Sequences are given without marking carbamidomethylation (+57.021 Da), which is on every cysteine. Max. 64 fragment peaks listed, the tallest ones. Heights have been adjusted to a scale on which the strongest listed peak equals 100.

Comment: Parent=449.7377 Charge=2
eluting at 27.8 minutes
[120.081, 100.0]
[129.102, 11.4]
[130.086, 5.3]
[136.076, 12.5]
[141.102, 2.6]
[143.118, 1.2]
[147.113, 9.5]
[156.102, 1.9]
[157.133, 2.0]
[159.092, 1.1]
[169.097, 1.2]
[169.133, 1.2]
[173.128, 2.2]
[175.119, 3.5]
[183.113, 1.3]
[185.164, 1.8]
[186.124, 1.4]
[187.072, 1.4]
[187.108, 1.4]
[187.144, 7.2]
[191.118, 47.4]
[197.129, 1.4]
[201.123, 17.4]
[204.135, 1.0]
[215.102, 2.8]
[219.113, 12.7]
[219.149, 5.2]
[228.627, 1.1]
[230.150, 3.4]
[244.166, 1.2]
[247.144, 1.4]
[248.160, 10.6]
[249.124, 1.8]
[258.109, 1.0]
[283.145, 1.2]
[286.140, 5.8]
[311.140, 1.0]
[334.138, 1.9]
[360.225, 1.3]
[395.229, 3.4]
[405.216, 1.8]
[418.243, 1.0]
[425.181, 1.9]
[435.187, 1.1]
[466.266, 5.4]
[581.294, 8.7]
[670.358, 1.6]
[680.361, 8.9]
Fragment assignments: 147.11: y1, 248.16: y2, 395.23: y3, 466.27: y4, 581.29: y5, 680.36: y6, 219.11: b2, 129.10: y1-H2O, 130.09: y1-NH3, 230.15: y2-H2O, 405.22: y7-H2O^2+, 191.12: a2, 187.07: int. DA, 187.11: int. VD-CO, 215.10: int. VD, 219.15: int. FV-CO, 247.14: int. FV, 249.12: int. FT, 286.14: int. VDA, 334.14: int. DAF, 435.19: int. DAFT, 120.08: immonium F
Matches:
  AFVDAFTK (confident, 99%)
PTMs: none
Calculated monoisotopic mass: 897.4596 Da
Mass error: +1.4 ppm
Matched intensity: 78%
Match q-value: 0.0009

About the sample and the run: Cleaved with trypsin. Instrument and fragmentation method: Q Exactive HF, HCD.